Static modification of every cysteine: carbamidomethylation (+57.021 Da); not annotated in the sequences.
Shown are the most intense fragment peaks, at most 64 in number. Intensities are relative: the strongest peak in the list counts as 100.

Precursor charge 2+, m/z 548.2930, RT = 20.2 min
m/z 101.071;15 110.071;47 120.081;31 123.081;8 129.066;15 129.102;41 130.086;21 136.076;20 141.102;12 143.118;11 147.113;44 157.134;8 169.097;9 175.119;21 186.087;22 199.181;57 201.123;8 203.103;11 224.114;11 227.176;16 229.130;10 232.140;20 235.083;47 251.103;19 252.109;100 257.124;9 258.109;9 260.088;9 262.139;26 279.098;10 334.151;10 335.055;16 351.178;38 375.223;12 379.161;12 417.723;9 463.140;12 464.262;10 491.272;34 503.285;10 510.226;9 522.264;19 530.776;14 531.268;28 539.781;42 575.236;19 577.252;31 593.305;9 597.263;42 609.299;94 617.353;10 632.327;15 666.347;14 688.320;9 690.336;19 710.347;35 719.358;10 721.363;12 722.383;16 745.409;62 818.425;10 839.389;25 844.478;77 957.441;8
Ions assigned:
| m/z | ion |
|---|---|
| 147.113 | y1 |
| 262.139 | y2 |
| 375.223 | y3 |
| 503.285 | y4 |
| 632.327 | y5 |
| 745.409 | y6 |
| 844.478 | y7 |
| 491.272 | y8 2+ |
| 252.109 | b2 |
| 351.178 | b3 |
| 464.262 | b4 |
| 593.305 | b5 |
| 721.363 | b6 |
| 417.723 | b7 2+ |
| 129.102 | y1-H2O |
| 130.086 | y1-NH3 |
| 235.083 | b2-NH3 |
| 334.151 | b3-NH3 |
| 224.114 | a2 |
| 539.781 | prec-NH3 2+ |
| 258.109 | EQ internal |
| 101.071 | Q immonium |
| 110.071 | H immonium |
ID: NHVLEQLDK - 99%
PTMs: none
Molecular formula: C47H78N14O16
Precursor mass error: -0.5 ppm
Backbone bonds with an ion: 8 of 8
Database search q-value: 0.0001
Neutral mass: 1094.571 Da

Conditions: Enzyme used for proteolysis: trypsin. For these measurements the instrument was Orbitrap Exploris 480 and fragmentation was done by HCD.